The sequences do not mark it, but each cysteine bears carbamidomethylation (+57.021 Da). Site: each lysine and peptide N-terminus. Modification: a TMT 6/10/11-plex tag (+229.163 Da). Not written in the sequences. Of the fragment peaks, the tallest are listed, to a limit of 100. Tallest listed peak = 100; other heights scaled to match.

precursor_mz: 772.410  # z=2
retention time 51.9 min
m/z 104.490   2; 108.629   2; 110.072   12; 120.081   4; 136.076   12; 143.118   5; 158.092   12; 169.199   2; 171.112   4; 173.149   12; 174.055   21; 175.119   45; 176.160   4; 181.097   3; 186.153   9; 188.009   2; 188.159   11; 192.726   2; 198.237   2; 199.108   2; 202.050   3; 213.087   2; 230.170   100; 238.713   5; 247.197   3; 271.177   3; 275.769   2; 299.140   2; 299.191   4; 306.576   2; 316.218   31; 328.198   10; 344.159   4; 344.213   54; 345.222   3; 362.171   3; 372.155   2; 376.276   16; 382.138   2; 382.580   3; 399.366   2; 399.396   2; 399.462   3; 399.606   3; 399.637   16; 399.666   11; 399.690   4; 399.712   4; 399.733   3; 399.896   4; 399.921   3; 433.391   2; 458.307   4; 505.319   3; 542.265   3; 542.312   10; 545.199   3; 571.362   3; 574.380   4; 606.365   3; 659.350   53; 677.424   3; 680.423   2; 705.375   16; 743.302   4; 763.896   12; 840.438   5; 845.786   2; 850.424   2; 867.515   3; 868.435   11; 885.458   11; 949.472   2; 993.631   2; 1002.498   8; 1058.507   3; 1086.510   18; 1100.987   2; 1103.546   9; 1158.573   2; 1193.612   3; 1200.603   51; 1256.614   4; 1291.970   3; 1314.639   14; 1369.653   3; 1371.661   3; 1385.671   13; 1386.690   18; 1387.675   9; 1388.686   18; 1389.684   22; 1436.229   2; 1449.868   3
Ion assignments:
y1 +R	175.119
y3 +GI	345.222
y4 +I	458.307
y7 +YYW[Dioxidation]	1002.498
y8 +T	1103.546
y9 +P	1200.603
b1 +N	344.213
b3 +PT	542.312
b4 +Y	705.375
b5 +Y	868.435
b6 +W[Dioxidation]	1086.510
b8 +IG	1256.614
y1-NH3	158.092
y2-NH3	271.177
y3-NH3	328.198
y5-NH3	659.350
b5-H2O	850.424
a1	316.218
a5	840.438
a6	1058.507
prec-NH3++	763.896
internal IG-CO	143.118
internal IG	171.112
internal PT-H2O	181.097
internal PT	199.108
internal PTY-H2O	344.159
internal PTY	362.171
internal YW[Dioxidation]	382.138
internal YYW[Dioxidation]	545.199
internal PTYYW[Dioxidation]	743.302
immonium Y	136.076
cleaved tag	230.170
Candidate peptides:
  NPTYYW[Dioxidation]IGIR (fairly high, 90%)
Mods: dioxidation on W6
Calculated mass: 1542.8034 Da
Intensity explained: 60%
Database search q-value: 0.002
Protein: L-selectin (Sell, P30836)
Order not fixed by the main ion series: none

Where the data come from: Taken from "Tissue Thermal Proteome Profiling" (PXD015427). The sample was prepared from Rattus norvegicus. The proteins had been digested by trypsin. Fragmentation was carried out by HCD, with Q Exactive as the instrument.